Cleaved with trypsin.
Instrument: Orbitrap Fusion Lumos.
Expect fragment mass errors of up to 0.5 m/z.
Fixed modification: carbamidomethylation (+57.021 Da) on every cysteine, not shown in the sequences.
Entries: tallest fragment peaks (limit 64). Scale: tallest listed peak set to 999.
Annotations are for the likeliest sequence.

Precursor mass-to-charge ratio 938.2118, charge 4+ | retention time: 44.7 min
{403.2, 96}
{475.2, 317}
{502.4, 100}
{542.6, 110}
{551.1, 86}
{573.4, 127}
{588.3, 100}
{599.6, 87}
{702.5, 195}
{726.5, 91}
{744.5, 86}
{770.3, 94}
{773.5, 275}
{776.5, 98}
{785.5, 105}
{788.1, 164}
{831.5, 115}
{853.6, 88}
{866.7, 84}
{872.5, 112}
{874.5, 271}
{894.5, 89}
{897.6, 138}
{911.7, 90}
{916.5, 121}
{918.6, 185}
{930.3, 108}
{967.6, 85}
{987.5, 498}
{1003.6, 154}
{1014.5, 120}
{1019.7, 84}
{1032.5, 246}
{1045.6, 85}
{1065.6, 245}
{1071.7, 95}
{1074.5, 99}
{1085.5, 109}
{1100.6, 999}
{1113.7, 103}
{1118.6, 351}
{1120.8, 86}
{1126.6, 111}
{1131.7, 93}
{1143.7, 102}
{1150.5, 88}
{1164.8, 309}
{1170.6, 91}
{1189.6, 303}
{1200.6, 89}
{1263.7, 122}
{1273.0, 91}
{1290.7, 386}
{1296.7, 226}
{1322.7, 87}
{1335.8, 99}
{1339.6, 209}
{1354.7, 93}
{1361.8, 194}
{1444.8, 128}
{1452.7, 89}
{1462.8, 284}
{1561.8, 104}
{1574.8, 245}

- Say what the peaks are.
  [(403.2, "y_3"), (502.4, "y_4"), (573.4, "y_5"), (599.6, "b_11(2+)"), (702.5, "y_6"), (773.5, "y_7"), (788.1, "b_14(2+)"), (872.5, "b_8"), (874.5, "y_8"), (987.5, "b_9"), (1003.6, "y_9"), (1045.6, "b_19(2+)"), (1100.6, "b_10"), (1118.6, "y_10"), (1189.6, "y_11"), (1290.7, "y_12"), (1296.7, "b_12"), (1361.8, "y_13"), (1462.8, "y_14"), (1561.8, "y_15"), (1574.8, "b_14")]

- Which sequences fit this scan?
  AGDIDRMLDIPVYDIMSSPVVTATADETAEAVVER 0.99

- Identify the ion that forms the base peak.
  Ion: b_10. m/z: 1100.6. Corresponds to the first 10 residues (AGDIDRMLDI), charge 1+.